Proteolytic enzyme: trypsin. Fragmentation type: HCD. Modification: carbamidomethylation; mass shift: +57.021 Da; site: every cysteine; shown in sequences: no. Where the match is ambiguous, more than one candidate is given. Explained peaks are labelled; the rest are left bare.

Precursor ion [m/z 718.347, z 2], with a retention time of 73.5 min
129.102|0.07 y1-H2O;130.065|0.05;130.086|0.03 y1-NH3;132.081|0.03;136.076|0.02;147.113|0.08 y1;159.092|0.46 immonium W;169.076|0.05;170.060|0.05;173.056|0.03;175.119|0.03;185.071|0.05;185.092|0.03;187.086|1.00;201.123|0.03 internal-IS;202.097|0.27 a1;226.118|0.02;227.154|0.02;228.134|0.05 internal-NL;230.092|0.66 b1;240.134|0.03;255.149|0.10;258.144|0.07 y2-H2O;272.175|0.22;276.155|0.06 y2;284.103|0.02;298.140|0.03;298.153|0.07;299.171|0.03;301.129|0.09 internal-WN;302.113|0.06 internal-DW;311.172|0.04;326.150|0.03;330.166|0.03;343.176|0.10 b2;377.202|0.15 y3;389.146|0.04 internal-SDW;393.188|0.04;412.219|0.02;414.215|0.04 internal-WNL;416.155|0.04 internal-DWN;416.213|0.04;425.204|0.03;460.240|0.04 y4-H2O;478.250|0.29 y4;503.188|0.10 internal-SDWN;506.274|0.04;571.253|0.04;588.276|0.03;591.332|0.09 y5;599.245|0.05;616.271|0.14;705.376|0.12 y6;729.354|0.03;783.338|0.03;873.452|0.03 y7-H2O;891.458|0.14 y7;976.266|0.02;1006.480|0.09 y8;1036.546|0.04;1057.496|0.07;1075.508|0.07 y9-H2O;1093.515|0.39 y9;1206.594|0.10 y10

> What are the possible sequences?
[Carbamyl]-WISDWNLTTEK
Confidence in the match: 0.99

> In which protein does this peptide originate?
Eukaryotic translation initiation factor 3 subunit M (EIF3M, Q7L2H7), residues 150 to 160.

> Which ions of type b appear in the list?
b1 and b2.

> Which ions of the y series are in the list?
y1, y2, y3, y4, y5, y6, y7, y8, y9 and y10.